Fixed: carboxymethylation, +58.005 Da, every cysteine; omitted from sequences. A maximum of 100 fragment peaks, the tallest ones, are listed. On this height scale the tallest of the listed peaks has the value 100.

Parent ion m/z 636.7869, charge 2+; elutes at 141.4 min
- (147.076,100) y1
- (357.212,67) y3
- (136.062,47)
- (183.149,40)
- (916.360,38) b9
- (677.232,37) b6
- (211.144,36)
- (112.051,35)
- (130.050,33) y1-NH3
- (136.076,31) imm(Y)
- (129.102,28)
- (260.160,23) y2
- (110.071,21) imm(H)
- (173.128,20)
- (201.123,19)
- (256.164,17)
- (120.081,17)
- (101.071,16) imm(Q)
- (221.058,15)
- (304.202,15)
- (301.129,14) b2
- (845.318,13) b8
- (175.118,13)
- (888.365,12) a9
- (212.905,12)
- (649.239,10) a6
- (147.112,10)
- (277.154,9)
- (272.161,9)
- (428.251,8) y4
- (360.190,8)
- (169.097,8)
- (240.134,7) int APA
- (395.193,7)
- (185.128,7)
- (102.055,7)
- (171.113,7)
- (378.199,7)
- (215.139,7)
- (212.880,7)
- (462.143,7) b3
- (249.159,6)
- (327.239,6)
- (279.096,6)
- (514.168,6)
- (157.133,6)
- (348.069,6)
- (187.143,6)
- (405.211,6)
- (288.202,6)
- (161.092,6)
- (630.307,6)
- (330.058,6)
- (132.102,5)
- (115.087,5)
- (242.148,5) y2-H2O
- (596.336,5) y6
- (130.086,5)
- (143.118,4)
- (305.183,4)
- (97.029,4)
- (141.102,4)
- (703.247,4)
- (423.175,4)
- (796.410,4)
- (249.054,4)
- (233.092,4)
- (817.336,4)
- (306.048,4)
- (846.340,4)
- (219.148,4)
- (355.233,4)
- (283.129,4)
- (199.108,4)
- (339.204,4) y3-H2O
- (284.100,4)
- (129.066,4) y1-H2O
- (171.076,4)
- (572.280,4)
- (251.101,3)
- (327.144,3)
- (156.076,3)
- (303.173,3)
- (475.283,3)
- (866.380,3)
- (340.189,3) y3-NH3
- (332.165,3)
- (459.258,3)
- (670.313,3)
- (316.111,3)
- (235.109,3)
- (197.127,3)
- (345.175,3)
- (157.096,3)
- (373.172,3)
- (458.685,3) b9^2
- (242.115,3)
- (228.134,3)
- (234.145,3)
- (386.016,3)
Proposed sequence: YHCSGAPAAPLQ [secure, 99%]
Theoretical neutral mass: 1271.5605 Da; Precursor error: -1.0 ppm; Intensity explained: 42%; Cleavage: one end was not made by the enzyme; Order not fixed by the main ion series: Y1-H2, S4-A6, P7-A8

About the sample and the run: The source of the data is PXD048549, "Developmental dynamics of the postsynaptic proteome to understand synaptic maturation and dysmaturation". Species listed for the study: Callithrix jacchus and Mus musculus. Conditions of this sample: health: normal; time: adult; extract: postsynaptic density fraction. Proteins were proteolysed with trypsin. Fragment spectra were generated by HCD and measured on Q Exactive HF-X.